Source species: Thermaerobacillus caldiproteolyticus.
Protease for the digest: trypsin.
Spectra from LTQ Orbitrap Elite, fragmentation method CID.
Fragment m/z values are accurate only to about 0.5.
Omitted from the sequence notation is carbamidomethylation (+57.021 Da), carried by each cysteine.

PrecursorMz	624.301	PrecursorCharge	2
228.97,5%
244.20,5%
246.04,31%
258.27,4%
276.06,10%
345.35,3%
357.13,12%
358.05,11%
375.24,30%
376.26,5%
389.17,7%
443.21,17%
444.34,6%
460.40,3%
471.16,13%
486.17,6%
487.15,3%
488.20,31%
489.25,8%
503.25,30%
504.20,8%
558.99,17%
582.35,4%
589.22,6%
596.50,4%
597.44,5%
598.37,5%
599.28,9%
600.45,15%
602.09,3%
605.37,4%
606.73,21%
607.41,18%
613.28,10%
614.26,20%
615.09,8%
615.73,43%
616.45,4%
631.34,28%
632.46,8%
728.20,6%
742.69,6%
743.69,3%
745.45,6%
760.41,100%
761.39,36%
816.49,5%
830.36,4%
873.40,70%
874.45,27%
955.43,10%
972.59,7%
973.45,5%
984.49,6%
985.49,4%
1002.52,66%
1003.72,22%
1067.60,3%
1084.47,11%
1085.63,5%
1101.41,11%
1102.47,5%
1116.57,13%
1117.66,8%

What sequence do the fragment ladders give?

At charge 2+, a precursor m/z of 624.301 gives a neutral mass of 1246.587 Da.

y series (read from the C-terminus; start 19.018, water plus a proton):
y2 276.06: +257.04 = a gap that could be A + W, or C(+57.02) + P, or E + K/Q, or R + T
y3 389.17: +113.11 = L/I
y4 503.25: +114.08 = N
y5 631.34: +128.09 = K/Q
y6 760.41: +129.07 = E
y7 873.40: +112.99 = L/I
y8 1002.52: +129.12 = E
y9 1116.57: +114.05 = N
MH+ - last y ion: 131.02 = M

The b ions, taken from the N-terminus, build up from a proton (1.007):
b2 246.04: +245.03 = a gap that could be M + N
b3 375.24: +129.20 = E
b4 488.20: +112.96 = L/I
b6 745.45: +257.25 = a gap that could be A + W, or C(+57.02) + P, or E + K/Q, or R + T
b? 1101.41: +355.96 = a gap that this step does not resolve
Between the last b ion and the whole peptide (MH+ - H2O): 128.17 = K/Q

Between the cleavages of b 1101.41 and y 276.06, by the precursor mass: 128.87 = E

The peptide comes out as MNELEQNLEK, calculated mass 1246.586 Da. The masses do not tell L from I or K from Q, so that choice is not read from the ladders.

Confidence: 0.99
Fragment ions: b2-NH3 = 228.97; b2 = 246.04; y2 = 276.06; b3-H2O = 357.13; b3 = 375.24; b3 isotope = 376.26; y3 = 389.17; b4-NH3 = 471.16; y4-NH3 = 486.17; b4 = 488.20; b4 isotope = 489.25; y4 = 503.25; y4 isotope = 504.20; y9 2+ = 558.99; a5 = 589.22; b5-H2O = 599.28; y5-H2O = 613.28; y5-NH3 = 614.26; y5-NH3 isotope = 615.09; y5 = 631.34; y5 isotope = 632.46; b6-NH3 = 728.20; b6 = 745.45; y6 = 760.41; y6 isotope = 761.39; y7 = 873.40; y7 isotope = 874.45; b8-NH3 = 955.43; y8-H2O = 984.49; y8 = 1002.52; y8 isotope = 1003.72; b9-NH3 = 1084.47; b9-NH3 isotope = 1085.63; b9 = 1101.41; b9 isotope = 1102.47; y9 = 1116.57; y9 isotope = 1117.66